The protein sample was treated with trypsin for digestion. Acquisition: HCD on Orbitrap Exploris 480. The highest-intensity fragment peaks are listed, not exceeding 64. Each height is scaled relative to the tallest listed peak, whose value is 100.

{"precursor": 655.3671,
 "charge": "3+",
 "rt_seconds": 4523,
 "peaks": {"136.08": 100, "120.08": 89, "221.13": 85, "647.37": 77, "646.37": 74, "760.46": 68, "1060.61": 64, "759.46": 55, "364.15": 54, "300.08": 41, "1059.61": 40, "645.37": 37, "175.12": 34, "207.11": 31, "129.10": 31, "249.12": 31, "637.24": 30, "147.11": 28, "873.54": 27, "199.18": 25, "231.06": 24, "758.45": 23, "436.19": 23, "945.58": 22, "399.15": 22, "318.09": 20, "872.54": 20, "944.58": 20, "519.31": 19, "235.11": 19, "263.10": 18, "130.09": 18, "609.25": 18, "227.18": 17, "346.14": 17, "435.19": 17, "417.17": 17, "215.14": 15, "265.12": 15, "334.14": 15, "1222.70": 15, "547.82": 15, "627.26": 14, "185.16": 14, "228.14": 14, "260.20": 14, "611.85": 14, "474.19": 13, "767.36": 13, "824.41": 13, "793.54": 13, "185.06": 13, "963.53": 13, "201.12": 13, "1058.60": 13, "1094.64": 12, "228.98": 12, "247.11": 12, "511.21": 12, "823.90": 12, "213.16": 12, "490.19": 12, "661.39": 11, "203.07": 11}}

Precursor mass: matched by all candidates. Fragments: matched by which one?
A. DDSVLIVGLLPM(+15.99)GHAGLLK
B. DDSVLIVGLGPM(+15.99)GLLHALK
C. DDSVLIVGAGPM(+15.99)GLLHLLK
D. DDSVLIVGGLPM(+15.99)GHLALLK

DDSVLIVGAGPM(+15.99)GLLHLLK, labeled C.

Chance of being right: 0.99
Annotation: [(147.11, "y1"), (260.20, "y2"), (793.54, "y7"), (519.31, "y9(2+)"), (1094.64, "y10"), (547.82, "y10(2+)"), (1222.70, "y12"), (611.85, "y12(2+)"), (661.39, "y13(2+)"), (231.06, "b2"), (318.09, "b3"), (417.17, "b4"), (129.10, "y1-H2O"), (130.09, "y1-NH3"), (300.08, "b3-H2O"), (399.15, "b4-H2O"), (203.07, "a2")]